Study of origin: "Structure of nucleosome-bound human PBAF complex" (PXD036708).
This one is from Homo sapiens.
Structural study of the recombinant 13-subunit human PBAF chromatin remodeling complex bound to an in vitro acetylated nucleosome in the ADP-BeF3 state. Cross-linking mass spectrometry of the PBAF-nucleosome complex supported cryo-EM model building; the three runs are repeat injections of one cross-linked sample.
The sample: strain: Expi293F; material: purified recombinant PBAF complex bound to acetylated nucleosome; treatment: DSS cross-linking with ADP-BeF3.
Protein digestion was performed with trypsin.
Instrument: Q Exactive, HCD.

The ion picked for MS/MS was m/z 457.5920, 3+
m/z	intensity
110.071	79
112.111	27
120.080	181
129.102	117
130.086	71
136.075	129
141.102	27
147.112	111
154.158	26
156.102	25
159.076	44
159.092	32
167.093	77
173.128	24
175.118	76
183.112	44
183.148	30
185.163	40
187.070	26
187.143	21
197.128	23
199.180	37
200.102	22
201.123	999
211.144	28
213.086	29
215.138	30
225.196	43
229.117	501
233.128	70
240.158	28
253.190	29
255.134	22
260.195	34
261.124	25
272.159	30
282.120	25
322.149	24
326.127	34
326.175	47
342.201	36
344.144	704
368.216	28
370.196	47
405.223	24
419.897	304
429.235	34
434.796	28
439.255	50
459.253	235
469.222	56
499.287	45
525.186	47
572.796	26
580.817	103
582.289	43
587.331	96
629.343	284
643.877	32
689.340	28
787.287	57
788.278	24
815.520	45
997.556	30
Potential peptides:
1) IPYTELSH(+57.02)IIK 55%
2) IPYTE(+57.02)LSHIIK 15%
3) none of these 30%
Measured neutral mass: 1369.754 Da
Peak labels, taking the likeliest candidate:
- H immonium, 110.071
- y1-H2O, 129.102
- y1-NH3, 130.086
- Y immonium, 136.075
- y1, 147.112
- a2, 183.148
- y3++, 187.143
- b2, 211.144
- y2, 260.195
- y10+++, 419.897
- y8++, 499.287
- y9++, 580.817
- y10++, 629.343
- y8, 997.556